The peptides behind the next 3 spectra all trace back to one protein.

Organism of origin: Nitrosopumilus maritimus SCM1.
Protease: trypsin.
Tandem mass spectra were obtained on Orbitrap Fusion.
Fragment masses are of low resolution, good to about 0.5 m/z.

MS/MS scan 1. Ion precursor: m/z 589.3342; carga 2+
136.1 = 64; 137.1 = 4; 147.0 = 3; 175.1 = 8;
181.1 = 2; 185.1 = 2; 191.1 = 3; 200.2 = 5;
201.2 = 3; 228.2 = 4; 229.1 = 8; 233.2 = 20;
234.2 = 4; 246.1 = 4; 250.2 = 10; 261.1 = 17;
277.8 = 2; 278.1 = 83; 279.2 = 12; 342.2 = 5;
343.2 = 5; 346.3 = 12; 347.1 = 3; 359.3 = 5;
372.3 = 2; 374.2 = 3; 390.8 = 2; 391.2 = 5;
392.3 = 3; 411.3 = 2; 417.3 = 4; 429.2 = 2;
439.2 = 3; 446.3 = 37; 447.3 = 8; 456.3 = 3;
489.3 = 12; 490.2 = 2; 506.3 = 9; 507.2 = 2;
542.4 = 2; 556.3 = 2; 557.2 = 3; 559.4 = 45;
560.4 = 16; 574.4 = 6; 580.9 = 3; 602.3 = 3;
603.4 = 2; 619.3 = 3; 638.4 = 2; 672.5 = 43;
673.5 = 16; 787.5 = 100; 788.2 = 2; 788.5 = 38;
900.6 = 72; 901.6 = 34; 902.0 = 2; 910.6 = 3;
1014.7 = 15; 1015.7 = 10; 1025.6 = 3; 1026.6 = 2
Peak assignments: 175.1 y1+ | 228.2 y2-H2O+ | 229.1 y2-NH3+ | 246.1 y2+ | 250.2 a2+ | 261.1 b2-NH3+ | 278.1 b2+ | 342.2 y3-NH3+ | 359.3 y3+ | 374.2 b3-NH3+ | 391.2 b3+ | 429.2 y4-NH3+ | 446.3 y4+ | 447.3 y4+ isotope | 489.3 b4-NH3+ | 490.2 b4-NH3+ isotope | 506.3 b4+ | 507.2 b4+ isotope | 542.4 y5-NH3+ | 559.4 y5+ | 560.4 y5+ isotope | 602.3 b5-NH3+ | 619.3 b5+ | 672.5 y6+ | 673.5 y6+ isotope | 787.5 y7+ | 900.6 y8+ | 901.6 y8+ isotope | 1014.7 y9+ | 1015.7 y9+ isotope
Putative IDs:
* YNIDLISLAR: secure

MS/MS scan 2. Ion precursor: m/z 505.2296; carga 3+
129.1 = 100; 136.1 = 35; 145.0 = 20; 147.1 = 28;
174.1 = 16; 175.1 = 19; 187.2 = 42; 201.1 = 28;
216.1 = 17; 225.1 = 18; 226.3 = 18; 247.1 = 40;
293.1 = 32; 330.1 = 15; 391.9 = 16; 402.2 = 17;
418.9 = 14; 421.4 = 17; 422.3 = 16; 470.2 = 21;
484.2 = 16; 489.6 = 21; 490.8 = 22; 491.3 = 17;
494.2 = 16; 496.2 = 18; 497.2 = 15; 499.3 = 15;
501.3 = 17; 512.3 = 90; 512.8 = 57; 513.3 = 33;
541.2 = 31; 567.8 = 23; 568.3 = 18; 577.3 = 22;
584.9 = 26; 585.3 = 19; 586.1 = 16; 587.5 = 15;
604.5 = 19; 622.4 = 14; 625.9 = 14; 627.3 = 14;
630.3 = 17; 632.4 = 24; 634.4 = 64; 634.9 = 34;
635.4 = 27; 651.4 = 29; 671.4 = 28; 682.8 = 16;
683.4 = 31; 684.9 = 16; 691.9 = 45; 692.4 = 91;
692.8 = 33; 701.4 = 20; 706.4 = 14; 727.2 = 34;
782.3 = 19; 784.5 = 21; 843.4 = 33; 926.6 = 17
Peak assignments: 129.1 y1-H2O+ | 147.1 y1+ | 247.1 b2+ | 490.8 y8++ | 499.3 prec-H2O+++ | 541.2 y9++ | 577.3 y5+ | 584.9 y10++ | 634.4 y11++ | 671.4 b6+ | 691.9 y12++ | 706.4 y6+ | 843.4 y7+
Putative IDs:
* MDVSTHHETNSQK: secure

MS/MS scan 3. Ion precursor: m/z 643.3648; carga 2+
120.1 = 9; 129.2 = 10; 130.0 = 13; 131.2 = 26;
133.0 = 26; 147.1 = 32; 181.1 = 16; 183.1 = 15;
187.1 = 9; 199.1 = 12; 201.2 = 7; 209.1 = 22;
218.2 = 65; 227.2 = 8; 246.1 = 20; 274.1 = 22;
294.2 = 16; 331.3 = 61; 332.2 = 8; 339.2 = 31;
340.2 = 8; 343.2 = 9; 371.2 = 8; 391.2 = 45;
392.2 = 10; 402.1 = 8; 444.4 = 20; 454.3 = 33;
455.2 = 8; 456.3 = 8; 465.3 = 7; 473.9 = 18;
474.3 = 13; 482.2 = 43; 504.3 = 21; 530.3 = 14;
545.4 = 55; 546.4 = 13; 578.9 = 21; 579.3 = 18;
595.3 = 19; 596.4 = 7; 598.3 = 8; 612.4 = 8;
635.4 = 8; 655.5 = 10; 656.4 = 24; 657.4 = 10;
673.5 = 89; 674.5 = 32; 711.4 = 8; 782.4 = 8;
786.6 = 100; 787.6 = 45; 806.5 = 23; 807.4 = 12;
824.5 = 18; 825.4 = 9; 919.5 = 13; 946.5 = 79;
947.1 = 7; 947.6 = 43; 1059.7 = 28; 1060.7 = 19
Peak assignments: 129.2 y1-H2O+ | 147.1 y1+ | 199.1 a2+ | 201.2 y2-NH3+ | 209.1 b2-H2O+ | 218.2 y2+ | 227.2 b2+ | 331.3 y3+ | 340.2 b3+ | 444.4 y4+ | 473.9 y8++ | 482.2 b4-H2O+ | 530.3 y9++ | 545.4 y5+ | 546.4 y5+ isotope | 578.9 y10++ | 595.3 b5-H2O+ | 655.5 y6-H2O+ | 656.4 y6-NH3+ | 657.4 y6-NH3+ isotope | 673.5 y6+ | 674.5 y6+ isotope | 786.6 y7+ | 787.6 y7+ isotope | 824.5 b7-H2O+ | 946.5 y8+ | 1059.7 y9+ | 1060.7 y9+ isotope
Putative IDs:
* EPLC[+57.0215]LQTILAK: secure

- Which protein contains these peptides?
  Formyl transferase domain protein (Nmar_0223, A9A2Z1).

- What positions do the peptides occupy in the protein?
  MDVSTHHETNSQK (84-96), EPLCLQTILAK (105-115), YNIDLISLAR (166-175).

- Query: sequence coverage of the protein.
  The covered part amounts to 34 of 289 residues (12%).